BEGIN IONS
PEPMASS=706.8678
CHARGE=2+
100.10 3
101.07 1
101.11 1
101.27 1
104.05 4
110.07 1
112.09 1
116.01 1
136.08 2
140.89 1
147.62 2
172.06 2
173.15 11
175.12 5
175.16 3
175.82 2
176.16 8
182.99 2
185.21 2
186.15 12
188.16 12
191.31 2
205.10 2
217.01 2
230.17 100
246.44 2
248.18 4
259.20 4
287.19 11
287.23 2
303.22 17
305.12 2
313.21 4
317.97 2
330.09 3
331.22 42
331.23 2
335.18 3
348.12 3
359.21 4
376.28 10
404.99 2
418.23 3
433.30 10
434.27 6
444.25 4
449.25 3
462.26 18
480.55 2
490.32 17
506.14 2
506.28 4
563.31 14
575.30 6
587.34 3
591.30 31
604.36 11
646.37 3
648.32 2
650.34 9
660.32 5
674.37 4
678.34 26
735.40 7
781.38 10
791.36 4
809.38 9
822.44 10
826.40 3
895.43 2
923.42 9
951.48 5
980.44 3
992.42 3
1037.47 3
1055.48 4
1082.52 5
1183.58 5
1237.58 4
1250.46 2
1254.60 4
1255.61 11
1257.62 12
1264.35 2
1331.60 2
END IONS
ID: [TMT6plex]-TMESMNGGK[TMT6plex]
How sure: secure, 99%
Modifications: a TMT 6/10/11-plex tag on the N-terminus and a TMT 6/10/11-plex tag on K9; Chemical formula: C52[13C]8H103N13[15N]2O19S2; Mass error: +0.4 ppm; Matched intensity: 65%; Backbone bonds with an ion: 8 of 8; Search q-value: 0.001; Protein: Aldehyde dehydrogenase 1A1 (ALDH1A1, P00352); Protein positions: 105-113; Organism: Homo sapiens; Cleavage: one end was not made by the enzyme
What each peak is: 104.05 -> M immonium, 230.17 -> tag ion, 303.22 -> a1, 331.22 -> b1, 376.28 -> y1, 433.30 -> y2, 434.27 -> a2, 444.25 -> b2-H2O, 462.26 -> b2, 490.32 -> y3, 563.31 -> a3, 587.34 -> y4-NH3, 591.30 -> b3, 604.36 -> y4, 650.34 -> a4, 660.32 -> b4-H2O, 678.34 -> b4, 735.40 -> y5, 781.38 -> a5, 791.36 -> b5-H2O, 809.38 -> b5, 822.44 -> y6, 923.42 -> b6, 951.48 -> y7, 980.44 -> b7, 1037.47 -> b8, 1082.52 -> y8

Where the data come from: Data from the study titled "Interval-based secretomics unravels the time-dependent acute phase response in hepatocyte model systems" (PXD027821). The sample is from Homo sapiens. Sample details: material: secretome (cell culture supernatant). Cleavage enzyme: trypsin. Spectra were acquired on Q Exactive.